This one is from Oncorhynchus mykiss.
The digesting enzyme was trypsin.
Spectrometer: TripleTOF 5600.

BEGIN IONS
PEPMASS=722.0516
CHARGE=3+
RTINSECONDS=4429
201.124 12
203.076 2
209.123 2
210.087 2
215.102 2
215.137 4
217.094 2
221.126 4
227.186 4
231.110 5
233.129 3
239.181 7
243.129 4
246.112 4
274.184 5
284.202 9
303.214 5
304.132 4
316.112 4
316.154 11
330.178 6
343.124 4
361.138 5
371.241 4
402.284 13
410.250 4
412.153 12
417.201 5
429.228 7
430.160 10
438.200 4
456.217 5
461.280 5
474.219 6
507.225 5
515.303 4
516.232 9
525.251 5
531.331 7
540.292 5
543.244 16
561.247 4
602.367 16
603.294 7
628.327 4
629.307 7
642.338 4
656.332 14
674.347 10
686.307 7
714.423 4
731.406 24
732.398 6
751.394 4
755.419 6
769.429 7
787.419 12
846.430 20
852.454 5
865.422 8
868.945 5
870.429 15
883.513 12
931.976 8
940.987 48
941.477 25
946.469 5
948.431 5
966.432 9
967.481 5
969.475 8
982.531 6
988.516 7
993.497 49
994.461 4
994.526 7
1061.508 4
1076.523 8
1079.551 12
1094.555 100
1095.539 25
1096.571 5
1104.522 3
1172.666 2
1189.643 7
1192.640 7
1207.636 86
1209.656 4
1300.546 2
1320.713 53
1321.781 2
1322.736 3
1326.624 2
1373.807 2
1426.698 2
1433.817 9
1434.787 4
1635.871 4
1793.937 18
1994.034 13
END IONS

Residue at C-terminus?
Lysine, K.

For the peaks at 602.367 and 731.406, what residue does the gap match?
Observed difference: 129.039. Matching residue: glutamate (E). Residue mass: 129.043.

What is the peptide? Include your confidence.
GILSGTSDLLLTFDEAEVRK (very high)

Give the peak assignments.
201.124 (LS internal), 284.202 (b3), 303.214 (y2), 316.154 (SDL internal), 361.138 (GTSD internal), 402.284 (y3), 417.201 (TSDL internal), 531.331 (y4), 602.367 (y5), 731.406 (y6), 846.430 (y7), 868.945 (y15++), 931.976 (y17-H2O++), 940.987 (y17++), 988.516 (y18-H2O++), 993.497 (y8), 1076.523 (y9-H2O), 1094.555 (y9), 1189.643 (y10-H2O), 1207.636 (y10), 1320.713 (y11), 1433.817 (y12), 1635.871 (y14), 1793.937 (y16), 1994.034 (y18)

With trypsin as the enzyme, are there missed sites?
No cut occurred after R19, so the count is 1.